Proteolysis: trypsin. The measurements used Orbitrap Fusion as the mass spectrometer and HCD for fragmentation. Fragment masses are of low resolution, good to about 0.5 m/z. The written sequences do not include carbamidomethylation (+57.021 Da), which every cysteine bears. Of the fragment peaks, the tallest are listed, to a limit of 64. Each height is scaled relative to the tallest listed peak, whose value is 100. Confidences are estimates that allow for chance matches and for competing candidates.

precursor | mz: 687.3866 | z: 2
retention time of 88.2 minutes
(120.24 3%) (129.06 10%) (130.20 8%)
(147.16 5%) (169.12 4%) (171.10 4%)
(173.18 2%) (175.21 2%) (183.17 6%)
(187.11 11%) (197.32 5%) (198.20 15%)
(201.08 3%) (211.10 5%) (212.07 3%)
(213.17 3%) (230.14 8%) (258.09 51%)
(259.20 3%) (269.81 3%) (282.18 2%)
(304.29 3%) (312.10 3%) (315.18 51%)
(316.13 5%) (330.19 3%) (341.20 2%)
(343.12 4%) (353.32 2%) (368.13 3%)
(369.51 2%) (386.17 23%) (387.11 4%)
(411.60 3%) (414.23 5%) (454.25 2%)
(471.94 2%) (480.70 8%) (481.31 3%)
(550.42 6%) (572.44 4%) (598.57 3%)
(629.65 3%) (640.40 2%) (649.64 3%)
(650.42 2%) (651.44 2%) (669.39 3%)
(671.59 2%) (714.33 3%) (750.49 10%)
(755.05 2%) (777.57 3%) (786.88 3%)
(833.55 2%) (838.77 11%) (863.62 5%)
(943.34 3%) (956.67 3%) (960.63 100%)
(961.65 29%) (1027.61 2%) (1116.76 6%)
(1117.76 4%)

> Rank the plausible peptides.
AWGVPITVFVER (90%)

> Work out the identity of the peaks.
120.24 immonium F; 175.21 y1; 230.14 a2; 258.09 b2; 304.29 y2; 315.18 b3; 386.17 a4 or y3-NH3; 414.23 b4; 480.70 y8²⁺; 550.42 y4; 750.49 y6; 863.62 y7; 960.63 y8; 961.65 y8 isotope; 1116.76 y10; 1117.76 y10 isotope